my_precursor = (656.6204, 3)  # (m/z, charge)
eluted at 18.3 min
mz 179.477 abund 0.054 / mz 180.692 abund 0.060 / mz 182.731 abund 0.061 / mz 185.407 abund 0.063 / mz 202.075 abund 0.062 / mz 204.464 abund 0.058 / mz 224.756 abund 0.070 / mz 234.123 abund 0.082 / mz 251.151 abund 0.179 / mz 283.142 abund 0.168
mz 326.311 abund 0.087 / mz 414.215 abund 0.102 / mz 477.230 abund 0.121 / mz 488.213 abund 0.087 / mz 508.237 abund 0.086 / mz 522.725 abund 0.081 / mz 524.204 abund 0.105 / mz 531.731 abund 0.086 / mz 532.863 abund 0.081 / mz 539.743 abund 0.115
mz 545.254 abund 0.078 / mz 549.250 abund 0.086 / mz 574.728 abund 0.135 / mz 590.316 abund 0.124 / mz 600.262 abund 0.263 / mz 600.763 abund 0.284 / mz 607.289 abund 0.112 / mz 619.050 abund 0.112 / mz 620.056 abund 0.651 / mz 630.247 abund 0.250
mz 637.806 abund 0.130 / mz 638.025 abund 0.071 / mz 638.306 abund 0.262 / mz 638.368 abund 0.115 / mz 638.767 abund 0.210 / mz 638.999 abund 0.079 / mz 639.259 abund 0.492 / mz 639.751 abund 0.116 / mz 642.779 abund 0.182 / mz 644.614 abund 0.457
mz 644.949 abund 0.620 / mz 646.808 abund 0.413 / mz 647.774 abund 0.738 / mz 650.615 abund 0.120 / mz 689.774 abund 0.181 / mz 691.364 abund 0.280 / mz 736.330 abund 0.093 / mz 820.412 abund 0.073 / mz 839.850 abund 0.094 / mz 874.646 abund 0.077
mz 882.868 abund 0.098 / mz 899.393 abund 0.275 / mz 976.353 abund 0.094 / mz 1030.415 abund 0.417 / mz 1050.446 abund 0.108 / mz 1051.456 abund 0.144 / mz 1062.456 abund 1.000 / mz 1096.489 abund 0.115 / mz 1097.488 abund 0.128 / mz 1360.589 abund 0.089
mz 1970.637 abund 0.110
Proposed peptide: AGTHTDDYDATETIDASGK 90%
Formula: C80H122N22O36; Bonds covered: 7 of 18; Peptide ends: one end was not made by the enzyme
Fragment annotation: 639.259 [b12 2+], 691.364 [y7], 630.247 [b12-H2O 2+], 689.774 [b13 2+], 574.728 [b11 2+], 590.316 [y6], 477.230 [y5], 650.615 [p-H2O 3+], 524.204 [b10 2+], 882.868 [b17 2+], 976.353 [b9], 545.254 [y11-H2O 2+], 820.412 [y8]

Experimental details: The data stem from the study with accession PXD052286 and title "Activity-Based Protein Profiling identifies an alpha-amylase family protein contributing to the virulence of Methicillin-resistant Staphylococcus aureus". The sample is from Staphylococcus aureus. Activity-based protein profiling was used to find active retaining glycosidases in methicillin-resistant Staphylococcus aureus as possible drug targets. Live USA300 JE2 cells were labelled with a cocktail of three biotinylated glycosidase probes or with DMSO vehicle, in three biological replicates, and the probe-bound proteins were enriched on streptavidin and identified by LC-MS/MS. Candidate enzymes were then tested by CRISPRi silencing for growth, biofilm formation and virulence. Sample conditions: strain: USA300 JE2; material: cells; medium: tryptic soy agar with 100 mM MgCl2; time: 24 h growth; extract: streptavidin enrichment of probe-labelled proteins. Proteins were proteolysed with trypsin. Peptides were fragmented with CID and the spectra were recorded on LTQ Orbitrap.